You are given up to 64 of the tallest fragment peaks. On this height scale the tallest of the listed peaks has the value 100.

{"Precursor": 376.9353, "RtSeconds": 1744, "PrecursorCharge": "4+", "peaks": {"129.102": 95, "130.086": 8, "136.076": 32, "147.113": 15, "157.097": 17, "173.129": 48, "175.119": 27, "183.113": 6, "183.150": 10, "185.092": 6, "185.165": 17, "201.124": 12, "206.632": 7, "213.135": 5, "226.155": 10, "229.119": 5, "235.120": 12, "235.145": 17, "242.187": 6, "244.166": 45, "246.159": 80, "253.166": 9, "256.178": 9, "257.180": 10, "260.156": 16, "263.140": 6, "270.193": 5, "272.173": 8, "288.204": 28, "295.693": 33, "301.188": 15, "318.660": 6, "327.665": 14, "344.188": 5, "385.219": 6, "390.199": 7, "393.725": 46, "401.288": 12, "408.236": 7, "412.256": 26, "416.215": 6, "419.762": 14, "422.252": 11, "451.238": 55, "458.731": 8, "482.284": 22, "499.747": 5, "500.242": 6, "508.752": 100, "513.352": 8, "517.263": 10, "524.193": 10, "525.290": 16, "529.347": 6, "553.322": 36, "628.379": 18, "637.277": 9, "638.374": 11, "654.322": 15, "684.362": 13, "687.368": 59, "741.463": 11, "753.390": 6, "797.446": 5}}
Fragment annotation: 157.097 -> a2 | 175.119 -> y1 | 185.092 -> b2 | 213.135 -> y3 2+ | 270.193 -> y2-H2O | 288.204 -> y2 | 408.236 -> y3-NH3 | 482.284 -> y4 | 553.322 -> y5 | 684.362 -> y6 | 797.446 -> y7
Candidate: SPPHC[+57.0215]ELMAGHLR
Estimated confidence: 0.90
Formula: C63H101N21O18S2
Theoretical neutral mass: 1503.7075 Da
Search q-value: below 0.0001
Measured neutral mass: 1503.712 Da
Order not shown by the fragments: S1-P2, P3-E6

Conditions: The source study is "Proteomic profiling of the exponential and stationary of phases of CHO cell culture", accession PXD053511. Organism: Cricetulus griseus. Recorded for this sample: strain: CHO-K1GS (non-antibody producing); material: cell pellet; medium: CD FortiCHO with 4 mM L-glutamine; treatment: cycloheximide before harvest; dose: 100 µg/ml for 5 min; time: 96 h (exponential phase). Cleavage enzyme: trypsin. Spectra were recorded on Orbitrap Eclipse using HCD fragmentation.